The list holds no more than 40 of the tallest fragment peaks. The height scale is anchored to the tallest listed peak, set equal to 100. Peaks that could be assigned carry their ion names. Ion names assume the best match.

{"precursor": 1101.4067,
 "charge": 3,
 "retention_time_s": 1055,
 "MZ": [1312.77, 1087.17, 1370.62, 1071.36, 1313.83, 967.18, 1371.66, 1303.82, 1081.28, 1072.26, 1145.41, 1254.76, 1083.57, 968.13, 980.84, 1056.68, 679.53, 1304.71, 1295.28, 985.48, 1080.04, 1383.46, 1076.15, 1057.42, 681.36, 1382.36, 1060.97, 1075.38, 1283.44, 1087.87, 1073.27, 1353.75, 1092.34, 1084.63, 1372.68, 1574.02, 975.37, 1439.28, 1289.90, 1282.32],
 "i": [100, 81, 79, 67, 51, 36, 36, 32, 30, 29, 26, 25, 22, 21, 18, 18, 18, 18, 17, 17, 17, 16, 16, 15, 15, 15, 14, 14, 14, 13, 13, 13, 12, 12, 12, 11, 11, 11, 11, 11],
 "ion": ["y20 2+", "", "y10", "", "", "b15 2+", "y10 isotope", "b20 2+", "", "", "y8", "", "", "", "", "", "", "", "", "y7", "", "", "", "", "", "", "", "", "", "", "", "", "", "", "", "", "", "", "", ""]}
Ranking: {"TTC(cam)C(cam)RPSC(cam)C(cam)VSSC(cam)C(cam)RPQC(cam)C(cam)QTTC(cam)C(cam)R": "90%"}
Modifications: carbamidomethylation on C3, carbamidomethylation on C4, carbamidomethylation on C8, carbamidomethylation on C9, carbamidomethylation on C13, carbamidomethylation on C14, carbamidomethylation on C18, carbamidomethylation on C19, carbamidomethylation on C23 and carbamidomethylation on C24
Formula: C118H200N46O45S10
Share of listed intensity explained: 32%
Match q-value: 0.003
Organism: Homo sapiens

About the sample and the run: The biological material was derived from Homo sapiens. Conditions of this sample: strain: HEK293T; material: nuclear extract; extract: Strep-Tactin pull-down. Protease: trypsin. Tandem mass spectra were obtained on Orbitrap Fusion Lumos by means of CID fragmentation. Fragments were measured at unit resolution, so match them within 0.5 m/z.